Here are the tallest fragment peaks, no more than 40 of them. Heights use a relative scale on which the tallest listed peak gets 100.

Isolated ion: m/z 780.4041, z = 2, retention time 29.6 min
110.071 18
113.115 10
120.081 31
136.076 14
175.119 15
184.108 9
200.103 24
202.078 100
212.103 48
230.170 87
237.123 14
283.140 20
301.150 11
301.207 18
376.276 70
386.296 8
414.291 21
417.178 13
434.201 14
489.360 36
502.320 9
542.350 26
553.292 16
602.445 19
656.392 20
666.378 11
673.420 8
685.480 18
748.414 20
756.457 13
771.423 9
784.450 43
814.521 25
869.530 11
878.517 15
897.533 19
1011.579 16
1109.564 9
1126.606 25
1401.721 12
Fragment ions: 230.17 is cleaved tag, 784.45 is b5, 120.08 is Imm-F, 542.35 is b3, 1126.61 is b8, 414.29 is b2, 656.39 is b4, 897.53 is b6, 301.21 is b1, 1011.58 is b7, 434.20 is y4, 756.46 is a5, 417.18 is y4-NH3, 386.30 is a2
Shortlist:
* (tmt)-AIQNQINDPNFG: 0.99
Mods: a TMT 6/10/11-plex tag on the N-terminus; Molecular formula: C65[13C]4H107N18[15N]O22; Theoretical neutral mass: 1558.7943 Da; Error: -0.4 ppm; Explained intensity: 38%; Protein: SCO family protein (EU348_12605, A0A411DU77); Cleavage: one end was not made by the enzyme

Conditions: The specimen is from Chryseobacterium sp. P567. Experimental condition: strain: WX1; material: cells; time: 24 h; medium: doxycycline degradation medium. Enzyme: trypsin. These are HCD spectra acquired on Orbitrap Exploris 480.